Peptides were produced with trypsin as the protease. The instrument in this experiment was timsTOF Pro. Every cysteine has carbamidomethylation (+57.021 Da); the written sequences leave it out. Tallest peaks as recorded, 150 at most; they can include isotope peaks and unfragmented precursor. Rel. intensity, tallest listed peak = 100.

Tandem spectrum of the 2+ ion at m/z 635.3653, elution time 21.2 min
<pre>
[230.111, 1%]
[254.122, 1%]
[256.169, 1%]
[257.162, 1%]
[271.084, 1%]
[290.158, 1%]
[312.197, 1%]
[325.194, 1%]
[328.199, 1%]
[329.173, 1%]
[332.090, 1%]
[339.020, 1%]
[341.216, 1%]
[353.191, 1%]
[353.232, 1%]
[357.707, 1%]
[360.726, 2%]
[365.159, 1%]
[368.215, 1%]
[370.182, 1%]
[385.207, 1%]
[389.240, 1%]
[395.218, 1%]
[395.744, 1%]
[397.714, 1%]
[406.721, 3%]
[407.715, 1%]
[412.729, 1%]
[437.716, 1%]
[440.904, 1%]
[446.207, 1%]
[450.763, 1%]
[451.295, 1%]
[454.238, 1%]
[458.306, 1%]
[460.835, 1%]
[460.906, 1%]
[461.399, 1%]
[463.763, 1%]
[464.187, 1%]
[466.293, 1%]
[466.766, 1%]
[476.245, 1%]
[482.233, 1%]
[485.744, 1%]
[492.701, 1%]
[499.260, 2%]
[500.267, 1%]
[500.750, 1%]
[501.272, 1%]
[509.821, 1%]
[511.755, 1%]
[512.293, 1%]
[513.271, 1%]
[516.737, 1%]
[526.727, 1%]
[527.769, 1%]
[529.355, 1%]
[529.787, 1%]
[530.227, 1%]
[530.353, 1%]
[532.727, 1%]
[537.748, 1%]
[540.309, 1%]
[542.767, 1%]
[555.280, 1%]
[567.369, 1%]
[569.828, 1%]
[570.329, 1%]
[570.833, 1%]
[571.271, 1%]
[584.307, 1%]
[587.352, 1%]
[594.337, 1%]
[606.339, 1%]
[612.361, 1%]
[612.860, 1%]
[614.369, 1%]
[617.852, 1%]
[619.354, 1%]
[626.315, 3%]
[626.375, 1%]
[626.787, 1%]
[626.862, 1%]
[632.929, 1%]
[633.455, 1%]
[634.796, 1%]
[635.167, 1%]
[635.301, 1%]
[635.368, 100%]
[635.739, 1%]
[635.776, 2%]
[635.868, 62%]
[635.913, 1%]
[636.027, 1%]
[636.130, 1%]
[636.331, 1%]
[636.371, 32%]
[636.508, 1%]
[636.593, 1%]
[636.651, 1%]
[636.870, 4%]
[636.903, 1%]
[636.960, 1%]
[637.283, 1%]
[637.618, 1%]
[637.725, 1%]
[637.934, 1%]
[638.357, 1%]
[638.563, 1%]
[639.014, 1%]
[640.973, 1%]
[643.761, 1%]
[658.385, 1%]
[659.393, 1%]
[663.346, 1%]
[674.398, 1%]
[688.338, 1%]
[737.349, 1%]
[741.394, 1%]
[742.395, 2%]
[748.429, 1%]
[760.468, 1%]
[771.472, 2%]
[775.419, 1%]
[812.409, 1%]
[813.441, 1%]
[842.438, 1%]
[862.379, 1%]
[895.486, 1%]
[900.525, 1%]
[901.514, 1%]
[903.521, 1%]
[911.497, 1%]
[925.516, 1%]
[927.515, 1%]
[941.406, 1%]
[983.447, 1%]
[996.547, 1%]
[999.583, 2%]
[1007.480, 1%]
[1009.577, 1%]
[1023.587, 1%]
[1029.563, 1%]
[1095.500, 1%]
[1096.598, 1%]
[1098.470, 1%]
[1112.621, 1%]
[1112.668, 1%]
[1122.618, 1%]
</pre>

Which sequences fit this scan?
GGRVEIEAIAVR (99%)

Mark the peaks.
b3-NH3 254.12
y2-NH3 257.16
y3-NH3 328.20
b4-NH3 353.19
int. EAIA 385.21
b8-H2O^2 397.71
b8^2 406.72
y8^2 450.76
y4 458.31
b5-NH3 482.23
b5 499.26
b5 13C 500.27
y5 529.36
y10-NH3^2 569.83
y10-NH3^2 13C 570.33
y10-NH3^2 13C2 570.83
b6-H2O 594.34
p-H2O^2 626.38
p-NH3^2 626.86
p^2 635.37
p^2 13C 635.87
y6 658.39
b7 741.39
y7 771.47
y8 900.53
b9 925.52
b10 996.55
y9 999.58